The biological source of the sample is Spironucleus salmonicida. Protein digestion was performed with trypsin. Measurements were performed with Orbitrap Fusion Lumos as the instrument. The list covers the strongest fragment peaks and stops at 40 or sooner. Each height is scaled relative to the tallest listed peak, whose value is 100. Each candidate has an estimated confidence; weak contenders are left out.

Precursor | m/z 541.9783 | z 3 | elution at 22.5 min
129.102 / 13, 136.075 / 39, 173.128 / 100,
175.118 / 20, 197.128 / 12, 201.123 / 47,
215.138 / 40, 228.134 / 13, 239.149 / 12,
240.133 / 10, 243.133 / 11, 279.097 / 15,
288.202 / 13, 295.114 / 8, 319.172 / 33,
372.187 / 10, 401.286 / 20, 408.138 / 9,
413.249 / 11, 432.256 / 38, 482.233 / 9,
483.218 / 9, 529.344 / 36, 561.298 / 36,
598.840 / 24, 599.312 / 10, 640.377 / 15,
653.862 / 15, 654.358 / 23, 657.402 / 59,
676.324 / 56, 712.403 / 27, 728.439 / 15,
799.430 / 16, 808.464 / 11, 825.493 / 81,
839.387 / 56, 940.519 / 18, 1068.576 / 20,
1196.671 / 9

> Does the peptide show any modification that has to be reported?
No, nothing to report.

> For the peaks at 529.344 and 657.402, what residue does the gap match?
A residue mass of 128.059, that of glutamine (Q), matches the observed gap of 128.058.

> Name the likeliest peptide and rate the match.
* SLVQKQDPAQQILR	0.99

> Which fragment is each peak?
173.13: a2
175.12: y1
201.12: b2
228.13: int. VQ
288.20: y2
372.19: int. KQD
401.29: y3
413.25: y7²⁺
529.34: y4
598.84: y10²⁺
640.38: y5-NH3
653.86: y11-H2O²⁺
654.36: y11-NH3²⁺
657.40: y5
712.40: y12²⁺
728.44: y6
799.43: b7
808.46: y7-NH3
825.49: y7
940.52: y8
1068.58: y9
1196.67: y10
Likely also present: ELYDEISGR/2 at m/z 541.26, with b2 243.13, y3 319.17, y4 432.26, y5 561.30, y6 676.32, y7 839.39